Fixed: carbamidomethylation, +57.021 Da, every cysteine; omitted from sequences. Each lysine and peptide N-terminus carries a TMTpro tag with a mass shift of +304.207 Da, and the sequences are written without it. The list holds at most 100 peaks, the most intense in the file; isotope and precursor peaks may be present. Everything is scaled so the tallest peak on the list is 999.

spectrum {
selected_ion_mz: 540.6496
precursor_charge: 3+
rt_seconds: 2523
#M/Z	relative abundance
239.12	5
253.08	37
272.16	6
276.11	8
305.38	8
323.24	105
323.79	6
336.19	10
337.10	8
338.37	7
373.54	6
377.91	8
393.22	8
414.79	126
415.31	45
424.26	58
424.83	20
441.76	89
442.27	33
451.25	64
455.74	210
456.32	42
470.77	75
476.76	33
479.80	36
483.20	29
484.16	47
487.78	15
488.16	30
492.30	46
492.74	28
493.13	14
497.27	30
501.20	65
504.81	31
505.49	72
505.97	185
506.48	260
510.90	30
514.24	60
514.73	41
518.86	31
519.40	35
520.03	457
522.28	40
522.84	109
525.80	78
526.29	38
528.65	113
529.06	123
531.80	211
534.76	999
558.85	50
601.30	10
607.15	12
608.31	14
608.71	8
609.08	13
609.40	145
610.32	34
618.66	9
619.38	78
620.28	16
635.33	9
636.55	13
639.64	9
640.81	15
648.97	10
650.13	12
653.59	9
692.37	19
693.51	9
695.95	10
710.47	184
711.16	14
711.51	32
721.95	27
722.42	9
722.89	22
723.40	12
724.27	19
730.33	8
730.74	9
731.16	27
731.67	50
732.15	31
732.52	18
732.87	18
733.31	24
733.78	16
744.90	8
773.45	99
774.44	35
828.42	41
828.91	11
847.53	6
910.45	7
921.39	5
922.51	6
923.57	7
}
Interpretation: ISNPGHTGTK
Conf.: 0.99
Lower-ranked matches: none found
Modifications: only the fixed ones | Formula: C58[13C]14H120N16[15N]4O21 | Mass error: -1.1 ppm | Explained intensity: 21% | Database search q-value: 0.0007 | Protein: VCBS repeat-containing protein (KY5_8032c, A0A291QMH7) | Location: 71-80 | Neutral mass: 1618.927 Da
Annotation: 424.26 is y5^2 | 451.25 is y1 | 455.74 is b6^2 | 506.48 is b7^2 | 609.40 is y3 | 610.32 is y3 iso1 | 619.38 is b3 | 620.28 is b3 iso1 | 710.47 is y4 | 773.45 is b5 | 774.44 is b5 iso1

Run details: Sample: Streptomyces formicae. The sample: material: whole-cell biomass; medium: SFM agar; time: 5 days growth. The peptides come from proteins digested with trypsin. Measured on Orbitrap Eclipse (CID). The fragment scans are low resolution (about ±0.5 m/z).